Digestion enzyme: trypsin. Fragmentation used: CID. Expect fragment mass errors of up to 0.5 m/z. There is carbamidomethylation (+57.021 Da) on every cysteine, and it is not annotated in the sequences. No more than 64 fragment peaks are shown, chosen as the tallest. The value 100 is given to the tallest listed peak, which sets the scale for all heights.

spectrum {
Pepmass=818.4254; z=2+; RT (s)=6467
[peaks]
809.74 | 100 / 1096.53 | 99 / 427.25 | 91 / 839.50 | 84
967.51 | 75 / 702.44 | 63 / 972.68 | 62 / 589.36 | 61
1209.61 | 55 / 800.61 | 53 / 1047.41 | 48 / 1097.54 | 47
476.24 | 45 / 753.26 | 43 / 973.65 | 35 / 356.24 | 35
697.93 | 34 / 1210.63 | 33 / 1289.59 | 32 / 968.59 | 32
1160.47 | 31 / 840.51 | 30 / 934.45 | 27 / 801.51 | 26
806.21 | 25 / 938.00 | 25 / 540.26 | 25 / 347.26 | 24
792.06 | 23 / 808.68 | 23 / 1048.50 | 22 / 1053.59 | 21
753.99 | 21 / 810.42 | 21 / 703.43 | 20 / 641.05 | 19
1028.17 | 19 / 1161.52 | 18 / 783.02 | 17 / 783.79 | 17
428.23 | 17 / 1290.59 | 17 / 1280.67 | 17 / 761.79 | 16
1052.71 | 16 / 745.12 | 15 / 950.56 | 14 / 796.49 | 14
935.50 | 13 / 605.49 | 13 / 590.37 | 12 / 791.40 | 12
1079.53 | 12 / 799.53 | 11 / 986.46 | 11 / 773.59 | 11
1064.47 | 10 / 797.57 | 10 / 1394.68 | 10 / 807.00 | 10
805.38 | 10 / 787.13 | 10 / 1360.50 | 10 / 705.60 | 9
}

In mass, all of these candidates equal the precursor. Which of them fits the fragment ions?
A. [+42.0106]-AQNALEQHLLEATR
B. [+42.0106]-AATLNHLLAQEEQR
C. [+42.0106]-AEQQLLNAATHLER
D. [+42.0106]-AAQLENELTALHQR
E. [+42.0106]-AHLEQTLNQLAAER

A, i.e. [+42.0106]-AQNALEQHLLEATR. b and y ions matched in the spectrum: 23 for A, 2 for B, 3 for C, 4 for D and 2 for E.

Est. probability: 99%
Peak assignments:
347.26 y3
356.24 b3
427.25 b4
428.23 b4 M+1
476.24 y4
540.26 b5
589.36 y5
590.37 y5 M+1
605.49 y10++
641.05 y11++
697.93 y12++
702.44 y6
703.43 y6 M+1
809.74 prec-H2O++
839.50 y7
840.51 y7 M+1
934.45 b8
935.50 b8 M+1
967.51 y8
968.59 y8 M+1
1047.41 b9
1048.50 b9 M+1
1079.53 y9-NH3
1096.53 y9
1097.54 y9 M+1
1160.47 b10
1161.52 b10 M+1
1209.61 y10
1210.63 y10 M+1
1280.67 y11
1289.59 b11
1290.59 b11 M+1
1394.68 y12